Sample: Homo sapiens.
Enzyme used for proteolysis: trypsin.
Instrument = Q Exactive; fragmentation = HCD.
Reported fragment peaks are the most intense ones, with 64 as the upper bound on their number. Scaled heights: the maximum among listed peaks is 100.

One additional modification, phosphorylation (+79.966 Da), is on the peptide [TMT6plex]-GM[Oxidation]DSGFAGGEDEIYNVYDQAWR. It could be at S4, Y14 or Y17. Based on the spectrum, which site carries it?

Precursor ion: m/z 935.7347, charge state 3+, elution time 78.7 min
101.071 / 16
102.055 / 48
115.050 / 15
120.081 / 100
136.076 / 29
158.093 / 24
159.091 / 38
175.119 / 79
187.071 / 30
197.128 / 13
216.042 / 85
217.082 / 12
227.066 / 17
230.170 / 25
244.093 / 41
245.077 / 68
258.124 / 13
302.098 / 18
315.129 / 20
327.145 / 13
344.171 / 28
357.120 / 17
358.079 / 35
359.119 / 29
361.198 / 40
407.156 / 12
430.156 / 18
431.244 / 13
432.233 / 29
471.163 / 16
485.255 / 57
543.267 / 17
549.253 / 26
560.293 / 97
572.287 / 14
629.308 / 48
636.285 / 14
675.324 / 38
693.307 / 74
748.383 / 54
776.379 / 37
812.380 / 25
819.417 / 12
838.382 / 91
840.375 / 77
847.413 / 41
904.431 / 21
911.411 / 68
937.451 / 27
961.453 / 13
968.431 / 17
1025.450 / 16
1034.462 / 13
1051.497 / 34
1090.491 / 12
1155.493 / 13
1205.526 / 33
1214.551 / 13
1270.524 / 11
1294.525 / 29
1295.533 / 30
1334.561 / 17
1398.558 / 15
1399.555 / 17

With the modification on Y14 there is a fit to y6 at 838.382, y7 at 937.451 and y8 at 1051.497; with it on Y17 there is not. It is Y14, and not S4, that fits b5 at 693.307, b6 at 840.375 and b7 at 911.411. The answer is Y14, corresponding to [TMT6plex]-GM[Oxidation]DSGFAGGEDEIY[Phospho]NVYDQAWR.

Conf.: 99%
Identified fragments:
mz,ion
101.071,imm. Q
102.055,imm. E
115.050,GG internal
120.081,imm. F
136.076,imm. Y
158.093,y1-NH3
159.091,imm. W
175.119,y1
187.071,GE internal
216.042,imm. Y(ph)
217.082,ED-CO internal
227.066,ED-H2O internal
230.170,intact tag
244.093,DQ internal
245.077,ED internal
258.124,AW internal
302.098,GED internal
315.129,DQA internal
344.171,y2-NH3
357.120,IY[Phospho] internal
358.079,Y[Phospho]N internal
359.119,GGED internal
361.198,y2
407.156,YDQ internal
432.233,y3
471.163,IY[Phospho]N internal
485.255,b3-CH4SO
543.267,y4-NH3
549.253,b3
560.293,y4
572.287,b4-CH4SO
629.308,b5-CH4SO
636.285,b4
675.324,y5
693.307,b5
776.379,b6-CH4SO
812.380,a6
838.382,y6
840.375,b6
847.413,b7-CH4SO
904.431,b8-CH4SO
911.411,b7
937.451,y7
961.453,b9-CH4SO
968.431,b8
1025.450,b9
1034.462,y8-NH3
1051.497,y8
1205.526,b11-CH4SO
1294.525,y9
1295.533,y9 iso1
1334.561,b12-CH4SO
1398.558,b12
1399.555,b12 iso1